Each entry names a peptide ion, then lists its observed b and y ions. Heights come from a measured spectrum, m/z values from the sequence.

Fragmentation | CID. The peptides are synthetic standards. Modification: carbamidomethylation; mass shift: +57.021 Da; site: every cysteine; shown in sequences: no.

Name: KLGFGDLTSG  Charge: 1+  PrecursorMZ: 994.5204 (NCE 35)
377.203 100 y4
446.276 110 b4
492.230 10 y5
503.298 90 b5
549.251 20 y6
618.325 999 b6
696.320 150 y7
731.409 789 b7
753.341 440 y8
832.456 999 b8
866.425 490 y9
919.488 709 b9

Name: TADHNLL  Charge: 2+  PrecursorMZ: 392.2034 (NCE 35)
132.102 255 y1
173.092 149 b2
213.093 128 b4++
245.186 53 y2
270.114 32 b5++
326.656 340 b6++
425.178 21 b4
496.288 21 y4
539.221 96 b5
611.315 425 y5
652.305 999 b6
682.352 32 y6

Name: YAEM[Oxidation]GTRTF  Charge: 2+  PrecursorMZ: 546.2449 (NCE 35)
166.086 89 y1
235.108 511 b2
267.134 344 y2
364.150 278 b3
364.673 55 y6++
413.182 100 b7++
423.235 466 y3
429.195 611 y7++
463.705 755 b8++
464.713 166 y8++
511.186 311 b4
524.283 233 y4
568.207 44 b5
581.304 999 y5
669.255 111 b6
728.340 755 y6
825.356 522 b7
857.382 833 y7
926.404 166 b8
928.419 211 y8